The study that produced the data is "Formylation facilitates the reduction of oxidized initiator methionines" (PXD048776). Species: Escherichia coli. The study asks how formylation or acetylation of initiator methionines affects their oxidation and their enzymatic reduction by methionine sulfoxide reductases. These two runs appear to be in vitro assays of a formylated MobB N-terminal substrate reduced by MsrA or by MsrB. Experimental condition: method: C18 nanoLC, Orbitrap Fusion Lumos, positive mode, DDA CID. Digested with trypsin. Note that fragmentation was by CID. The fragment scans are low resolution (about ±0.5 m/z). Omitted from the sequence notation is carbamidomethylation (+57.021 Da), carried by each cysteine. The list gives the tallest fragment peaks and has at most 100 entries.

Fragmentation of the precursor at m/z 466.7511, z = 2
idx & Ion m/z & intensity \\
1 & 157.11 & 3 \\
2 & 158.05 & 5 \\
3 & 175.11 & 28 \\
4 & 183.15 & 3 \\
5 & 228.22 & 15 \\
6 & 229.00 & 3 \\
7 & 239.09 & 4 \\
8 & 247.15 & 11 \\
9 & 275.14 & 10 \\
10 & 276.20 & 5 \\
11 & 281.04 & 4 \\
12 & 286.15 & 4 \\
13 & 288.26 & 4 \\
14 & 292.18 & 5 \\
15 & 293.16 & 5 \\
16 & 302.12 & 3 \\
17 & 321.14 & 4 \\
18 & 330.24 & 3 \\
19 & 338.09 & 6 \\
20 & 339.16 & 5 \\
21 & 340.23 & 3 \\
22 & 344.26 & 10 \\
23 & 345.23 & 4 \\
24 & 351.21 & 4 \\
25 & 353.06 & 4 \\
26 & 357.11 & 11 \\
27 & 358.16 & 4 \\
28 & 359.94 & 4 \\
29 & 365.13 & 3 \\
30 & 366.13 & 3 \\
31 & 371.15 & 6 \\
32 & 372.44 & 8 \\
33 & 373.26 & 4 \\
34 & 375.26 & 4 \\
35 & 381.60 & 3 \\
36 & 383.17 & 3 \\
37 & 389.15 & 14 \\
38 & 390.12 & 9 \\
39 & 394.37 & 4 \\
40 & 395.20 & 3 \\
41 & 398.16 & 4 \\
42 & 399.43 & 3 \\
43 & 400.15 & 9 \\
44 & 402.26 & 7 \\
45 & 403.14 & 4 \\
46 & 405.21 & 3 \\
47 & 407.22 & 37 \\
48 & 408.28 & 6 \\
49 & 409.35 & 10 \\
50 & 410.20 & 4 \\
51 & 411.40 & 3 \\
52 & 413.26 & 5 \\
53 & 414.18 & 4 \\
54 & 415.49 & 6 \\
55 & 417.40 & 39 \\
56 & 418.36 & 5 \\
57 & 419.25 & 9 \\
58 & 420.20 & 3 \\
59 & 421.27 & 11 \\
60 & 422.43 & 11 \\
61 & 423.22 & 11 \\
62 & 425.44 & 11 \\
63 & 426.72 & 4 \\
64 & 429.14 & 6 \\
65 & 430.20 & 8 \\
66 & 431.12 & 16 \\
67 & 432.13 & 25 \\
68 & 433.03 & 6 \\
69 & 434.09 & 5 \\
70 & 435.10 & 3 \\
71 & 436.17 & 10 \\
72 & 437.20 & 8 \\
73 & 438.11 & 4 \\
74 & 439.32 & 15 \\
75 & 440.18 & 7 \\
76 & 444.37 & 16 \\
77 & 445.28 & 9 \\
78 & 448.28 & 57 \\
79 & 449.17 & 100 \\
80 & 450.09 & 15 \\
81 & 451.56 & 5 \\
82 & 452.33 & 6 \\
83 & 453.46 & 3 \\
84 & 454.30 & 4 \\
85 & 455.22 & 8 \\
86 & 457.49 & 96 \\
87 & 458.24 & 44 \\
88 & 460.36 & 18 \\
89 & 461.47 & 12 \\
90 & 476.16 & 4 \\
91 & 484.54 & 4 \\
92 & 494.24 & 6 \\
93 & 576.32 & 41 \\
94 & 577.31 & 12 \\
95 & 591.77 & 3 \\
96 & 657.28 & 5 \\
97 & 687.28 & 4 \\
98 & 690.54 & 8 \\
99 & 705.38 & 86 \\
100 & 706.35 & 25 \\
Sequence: VKEHYTR
Posterior probability: 98%
Mods: none
Molecular formula: C41H65N13O12
Monoisotopic mass: 931.4876 Da
Intensity explained: 34%
Backbone bonds with an ion: 6 of 6
Species: Escherichia coli
Neutral mass: 931.488 Da
Order taken from the database: none
Assignments:
ion	m/z
y1-H2O+	157.11
y1+	175.11
b2+	228.22
b3+	357.11
y6++	417.40
y3-H2O+	421.27
y3+	439.32
precursor-H2O++	457.49
b4+	494.24
y4+	576.32
y4+ isotope	577.31
b5+	657.28
y5+	705.38
y5+ isotope	706.35